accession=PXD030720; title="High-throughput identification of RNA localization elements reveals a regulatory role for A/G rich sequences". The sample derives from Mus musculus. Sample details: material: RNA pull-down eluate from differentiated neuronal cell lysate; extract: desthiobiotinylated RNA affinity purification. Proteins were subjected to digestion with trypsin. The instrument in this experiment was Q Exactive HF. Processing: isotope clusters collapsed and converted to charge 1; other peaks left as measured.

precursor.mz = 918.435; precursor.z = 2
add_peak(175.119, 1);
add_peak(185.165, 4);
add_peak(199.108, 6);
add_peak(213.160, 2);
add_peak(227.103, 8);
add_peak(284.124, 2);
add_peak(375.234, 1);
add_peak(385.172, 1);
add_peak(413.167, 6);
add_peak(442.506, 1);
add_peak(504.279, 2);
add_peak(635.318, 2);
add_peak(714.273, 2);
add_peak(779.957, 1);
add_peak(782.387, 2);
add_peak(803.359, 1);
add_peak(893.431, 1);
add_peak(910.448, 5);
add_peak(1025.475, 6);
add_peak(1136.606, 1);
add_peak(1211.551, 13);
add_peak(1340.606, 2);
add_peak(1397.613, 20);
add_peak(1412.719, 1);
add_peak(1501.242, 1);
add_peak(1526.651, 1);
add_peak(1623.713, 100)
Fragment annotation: y1 +R (175.119); y3 +SL (375.234); y4 +E (504.279); y5 +M (635.318); y6 +F (782.387); y7 +Q (910.448); y8 +D (1025.475); y9 +W (1211.551); y10 +E (1340.606); y11 +G (1397.613); y12 +E (1526.651); y13 +P (1623.713); b2 +IV (213.160); y7-17 (893.431); y13-18^2 (803.359); a2 (185.165); PE-28 internal (199.108); PE internal (227.103); PEG internal (284.124); PEGE internal (413.167); PEGEWD internal (714.273)
Candidate peptides: {"IVPEGEWDQFMESLR": "very high"}
PTMs: none
Theoretical neutral mass: 1834.8560 Da
Bonds covered: 12 of 14
Protein: RNA cytosine C(5)-methyltransferase NSUN2 (Nsun2, Q1HFZ0)
Residues: 57-71
Taxon: Mus musculus
Neutral mass: 1834.855 Da
Residues the ladder does not order: I1-V2, S13-L14